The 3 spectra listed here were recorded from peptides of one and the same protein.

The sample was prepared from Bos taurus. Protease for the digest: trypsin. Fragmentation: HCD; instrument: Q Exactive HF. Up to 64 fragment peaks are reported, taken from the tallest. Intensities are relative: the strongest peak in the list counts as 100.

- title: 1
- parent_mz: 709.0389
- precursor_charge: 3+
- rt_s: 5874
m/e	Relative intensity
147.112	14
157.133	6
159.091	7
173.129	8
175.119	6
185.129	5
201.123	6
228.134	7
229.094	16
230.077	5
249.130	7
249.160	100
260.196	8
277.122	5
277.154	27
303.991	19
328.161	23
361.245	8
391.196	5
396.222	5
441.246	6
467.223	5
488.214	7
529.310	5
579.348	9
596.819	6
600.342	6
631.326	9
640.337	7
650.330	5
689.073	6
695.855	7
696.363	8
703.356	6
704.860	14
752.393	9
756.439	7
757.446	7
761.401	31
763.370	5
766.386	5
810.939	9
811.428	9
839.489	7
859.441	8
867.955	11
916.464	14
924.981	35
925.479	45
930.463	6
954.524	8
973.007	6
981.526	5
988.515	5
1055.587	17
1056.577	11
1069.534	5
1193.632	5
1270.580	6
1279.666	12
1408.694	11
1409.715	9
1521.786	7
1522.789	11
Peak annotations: y1 (147.112), y2 (260.196), y3 (361.245), y5 (579.348), y7 (839.489), y8 (954.524), y9 (1055.587), y10++ (596.819), y11 (1279.666), y11++ (640.337), y12 (1408.694), y12++ (704.860), y13 (1521.786), y13++ (761.401), y14++ (810.939), y15++ (867.955), y16++ (924.981), y17++ (981.526), b2 (277.154), b3 (391.196), y11-H2O++ (631.326), y12-H2O++ (695.855), y13-H2O++ (752.393), y15-NH3++ (859.441), y16-NH3++ (916.464), y17-NH3++ (973.007), b4-NH3 (488.214), a2 (249.160), p-NH3+++ (703.356), internal LN (228.134), internal NN (229.094), internal NNV (328.161), internal LNNV (441.246), internal IESH (467.223), y12-H2O++ 13C (696.363), y16++ 13C (925.479), y13 13C (1522.789)
Possible identities: {"YLNNVIESHTDFIFATIK": 0.99}

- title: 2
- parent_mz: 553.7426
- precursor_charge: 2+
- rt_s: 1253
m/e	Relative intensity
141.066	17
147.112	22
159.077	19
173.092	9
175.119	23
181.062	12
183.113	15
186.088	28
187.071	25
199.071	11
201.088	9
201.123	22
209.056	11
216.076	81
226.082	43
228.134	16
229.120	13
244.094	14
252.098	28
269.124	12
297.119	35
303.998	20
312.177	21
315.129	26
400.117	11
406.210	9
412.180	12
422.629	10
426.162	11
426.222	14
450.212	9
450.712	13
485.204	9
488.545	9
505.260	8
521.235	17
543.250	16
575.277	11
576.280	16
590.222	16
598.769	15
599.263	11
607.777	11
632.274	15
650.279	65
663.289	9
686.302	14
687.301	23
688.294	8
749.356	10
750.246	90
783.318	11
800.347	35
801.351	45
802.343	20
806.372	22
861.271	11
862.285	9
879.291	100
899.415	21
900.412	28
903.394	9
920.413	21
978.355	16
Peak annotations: y1 (147.112), y3 (406.210), y4 (521.235), y5 (650.279), y6 (749.356), y7 (806.372), y8 (920.413), b2 (187.071), y5-H2O (632.274), y8-NH3 (903.394), a2 (159.077)
Possible identities: {"GENGVEDC[+57.0215]VK": 0.99}
Another precursor seems to contribute: ENAEEGQVNMENHR/3 at m/z 552.91, with y1 (175.119), b2 (244.094), y2 (312.177), b3 (315.129), y3 (426.222), y5 (686.302), y6 (800.347), y7 (899.415)

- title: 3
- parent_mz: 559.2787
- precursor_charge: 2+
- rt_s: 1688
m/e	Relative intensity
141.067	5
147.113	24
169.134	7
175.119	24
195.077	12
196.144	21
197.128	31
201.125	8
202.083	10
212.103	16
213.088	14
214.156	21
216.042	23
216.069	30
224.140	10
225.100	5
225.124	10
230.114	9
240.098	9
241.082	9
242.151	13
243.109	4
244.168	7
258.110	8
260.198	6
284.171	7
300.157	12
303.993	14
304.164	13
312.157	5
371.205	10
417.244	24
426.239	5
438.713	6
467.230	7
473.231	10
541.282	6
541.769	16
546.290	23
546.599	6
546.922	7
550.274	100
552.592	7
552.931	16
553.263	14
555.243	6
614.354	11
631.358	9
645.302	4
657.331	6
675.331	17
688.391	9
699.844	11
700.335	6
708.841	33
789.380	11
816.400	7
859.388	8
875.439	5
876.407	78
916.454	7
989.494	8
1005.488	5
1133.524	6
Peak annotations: y1 (175.119), y2 (304.164), y3 (417.244), y4 (546.290), y5 (675.331), y6 (789.380), y7 (876.407), y7++ (438.713), y8 (989.494), b2 (242.151), y5-H2O (657.331), y7-NH3 (859.388), b2-H2O (224.140), b2-NH3 (225.124), b3-NH3 (312.157), b5-NH3 (555.243), a2 (214.156), p-H2O++ (550.274), internal LS (201.125), internal SN (202.083)
Possible identities: {"QLSNEELER": 0.99}

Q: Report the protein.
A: Isoleucine--tRNA ligase, cytoplasmic (IARS1, A0AAA9TK25).

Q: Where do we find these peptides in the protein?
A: GENGVEDCVK (760-769), QLSNEELER (934-942), YLNNVIESHTDFIFATIK (1037-1054).

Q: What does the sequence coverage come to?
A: 3%, that is 37 of 1278 residues.